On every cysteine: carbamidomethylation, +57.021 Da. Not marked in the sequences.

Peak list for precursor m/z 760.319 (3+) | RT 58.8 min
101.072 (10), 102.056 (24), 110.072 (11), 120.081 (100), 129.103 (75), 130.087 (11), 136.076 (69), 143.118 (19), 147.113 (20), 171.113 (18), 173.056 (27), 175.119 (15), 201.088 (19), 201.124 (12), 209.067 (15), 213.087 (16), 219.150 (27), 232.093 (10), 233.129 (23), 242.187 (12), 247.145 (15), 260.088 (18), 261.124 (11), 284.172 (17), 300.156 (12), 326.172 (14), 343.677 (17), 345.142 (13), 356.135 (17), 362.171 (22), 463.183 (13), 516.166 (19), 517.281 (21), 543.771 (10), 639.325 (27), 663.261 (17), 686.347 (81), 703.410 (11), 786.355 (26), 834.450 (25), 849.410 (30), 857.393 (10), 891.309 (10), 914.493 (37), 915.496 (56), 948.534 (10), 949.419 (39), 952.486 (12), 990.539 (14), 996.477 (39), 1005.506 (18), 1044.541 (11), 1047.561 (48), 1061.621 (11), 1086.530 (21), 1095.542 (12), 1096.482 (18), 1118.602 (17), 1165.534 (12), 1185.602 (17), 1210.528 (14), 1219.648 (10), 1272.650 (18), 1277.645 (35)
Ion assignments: 102.056 E immonium, 110.072 H immonium, 120.081 F immonium, 129.103 y1-H2O, 130.087 y1-NH3, 136.076 Y immonium, 147.113 y1, 173.056 b2, 232.093 a3, 260.088 b3, 284.172 y2, 463.183 int. PYSD, 663.261 int. PYSDEA, 786.355 y6, 949.419 y7, 1096.482 y8, 1210.528 y9
Hits: {"DGSPYSDEAFNFYCDNLHK": "90%"}
Elemental formula: C100H135N25O35S
Calculated monoisotopic mass: 2277.9273 Da
Share of listed intensity explained: 35%
Bond coverage: 8 of 18
Protein: Uncharacterized protein LOC116304096 (LOC116304096, A0A6P8IR66)
Residues: 11-29
Measured neutral mass: 2277.935 Da
Stretches of unproven order: D1-G2, P4-F10, C14-L17

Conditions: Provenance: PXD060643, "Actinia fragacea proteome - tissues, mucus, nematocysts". The sample was obtained from Actinia fragacea. Experimental condition: extract: SDT buffer protein extract, trypsin digest. The proteins were cleaved with trypsin. Data were collected with HCD fragmentation on Q Exactive HF.